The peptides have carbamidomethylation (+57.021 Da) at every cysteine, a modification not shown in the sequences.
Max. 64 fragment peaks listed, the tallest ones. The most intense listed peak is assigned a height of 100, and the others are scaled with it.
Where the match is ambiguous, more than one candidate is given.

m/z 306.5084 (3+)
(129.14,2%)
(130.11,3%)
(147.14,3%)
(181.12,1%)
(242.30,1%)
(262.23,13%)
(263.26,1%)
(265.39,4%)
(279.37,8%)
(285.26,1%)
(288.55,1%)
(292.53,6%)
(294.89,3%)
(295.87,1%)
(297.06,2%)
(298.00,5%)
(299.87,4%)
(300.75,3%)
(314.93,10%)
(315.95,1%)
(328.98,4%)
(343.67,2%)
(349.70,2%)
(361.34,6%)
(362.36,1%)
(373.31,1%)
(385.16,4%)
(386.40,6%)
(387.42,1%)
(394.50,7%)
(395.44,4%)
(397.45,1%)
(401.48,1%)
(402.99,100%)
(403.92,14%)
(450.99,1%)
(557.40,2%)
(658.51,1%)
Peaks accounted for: 147.14 [y1 +K] | 262.23 [y2 +D] | 361.34 [y3 +V] | 402.99 [y6^2 +KEW] | 279.37 [b4^2] | 328.98 [b5^2 +V] | 386.40 [b6^2 +D] | 129.14 [y1-18] | 130.11 [y1-17] | 265.39 [y4-18^2] | 362.36 [y3 iso1]
Interpretation: IKEWVDK
Match confidence: 99%
Modifications: none
Calculated monoisotopic mass: 916.5018 Da
Precursor error: +1.7 ppm
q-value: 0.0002
Protein: Obg-like ATPase 1 (Ola1, Q9CZ30)
Location: 247-253
Measured neutral mass: 916.503 Da
Residues whose order the peaks leave open: K2-W4

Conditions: organism=Mus musculus. The digesting enzyme was trypsin. Recorded with CID fragmentation (instrument: LTQ Orbitrap). The fragment scans are low resolution (about ±0.5 m/z).